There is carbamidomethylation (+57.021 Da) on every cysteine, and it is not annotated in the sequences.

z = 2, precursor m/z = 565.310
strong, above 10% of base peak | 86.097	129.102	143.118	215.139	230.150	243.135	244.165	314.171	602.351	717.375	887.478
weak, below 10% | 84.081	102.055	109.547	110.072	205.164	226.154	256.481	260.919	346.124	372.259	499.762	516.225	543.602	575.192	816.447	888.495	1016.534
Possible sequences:
#1 IEAVDETKPK (99%)
Explained intensity: 90%; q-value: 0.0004; Protein match: Neuromodulin (GAP43, Q6S9D9); Taxon: Felis catus; Measured neutral mass: 1128.605 Da
Labelled peaks:
y2: 244.165
y3: 372.259
y5: 602.351
y6: 717.375
y7: 816.447
y8: 887.478
y9: 1016.534
b2: 243.135
b3: 314.171
y1-H2O: 129.102
y2-H2O: 226.154
y9-H2O++: 499.762
a2: 215.139
TK internal: 230.150
DET internal: 346.124
Imm-K-NH3: 84.081
Imm-L/I: 86.097
Imm-E: 102.055

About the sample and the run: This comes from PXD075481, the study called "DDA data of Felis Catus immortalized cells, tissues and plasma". The analysed material came from Felis catus. The sample: material: brain tissue; health: healthy. The proteins underwent trypsin digestion. Spectra were acquired by HCD fragmentation; the instrument was Q Exactive HF.